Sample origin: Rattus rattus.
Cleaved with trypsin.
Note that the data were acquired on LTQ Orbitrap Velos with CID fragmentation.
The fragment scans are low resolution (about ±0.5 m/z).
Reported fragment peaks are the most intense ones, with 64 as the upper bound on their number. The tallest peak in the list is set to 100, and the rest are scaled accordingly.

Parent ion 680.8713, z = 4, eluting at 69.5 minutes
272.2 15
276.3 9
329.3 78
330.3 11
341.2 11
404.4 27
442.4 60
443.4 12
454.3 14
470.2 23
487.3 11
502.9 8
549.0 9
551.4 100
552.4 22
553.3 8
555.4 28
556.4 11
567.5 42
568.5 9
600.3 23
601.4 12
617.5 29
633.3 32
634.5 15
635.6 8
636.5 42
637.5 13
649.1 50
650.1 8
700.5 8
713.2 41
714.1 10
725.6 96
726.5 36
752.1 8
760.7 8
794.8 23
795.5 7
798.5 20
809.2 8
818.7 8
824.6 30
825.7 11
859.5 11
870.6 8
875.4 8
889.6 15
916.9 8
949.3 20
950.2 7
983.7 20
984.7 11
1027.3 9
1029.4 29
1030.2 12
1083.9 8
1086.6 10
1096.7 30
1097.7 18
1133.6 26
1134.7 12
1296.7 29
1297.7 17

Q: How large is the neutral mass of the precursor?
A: The expression (m/z − 1.00728) × 4 evaluates to 2719.456 Da.

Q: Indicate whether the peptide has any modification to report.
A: Yes, it is modified: an iTRAQ 8-plex tag on the N-terminus and oxidation on M2.

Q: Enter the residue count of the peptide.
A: Residue count: 21.

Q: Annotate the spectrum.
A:
y2 272.2
y3 329.3
b1 404.4
y4 442.4
y4 M+1 443.4
b6++ 502.9
b2 551.4
b2 M+1 552.4
y5 555.4
y5 M+1 556.4
b7++ 567.5
a3 636.5
b8++ 649.1
y13++ 713.2
y7 725.6
y7 M+1 726.5
y14++ 794.8
b11++ 818.7
y8 824.6
y8 M+1 825.7
b12++ 875.4
b5 889.6
y16++ 916.9
b13++ 949.3
b15++ 1027.3
y18++ 1029.4
b16++ 1083.9
b7 1133.6
b7 M+1 1134.7
b8 1296.7
b8 M+1 1297.7

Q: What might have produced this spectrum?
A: (itraq8)-VM(ox)IPQDEYPEINFVGLLIGPR, confident, 99%

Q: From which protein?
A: Splicing factor 1 (Sf1, F1LM37, Rattus norvegicus), residues 142 to 162; it is shared, with other genes numbering 1.

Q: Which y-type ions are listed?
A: y2, y3, y4, y5, y7, y8, y13, y14, y16 and y18.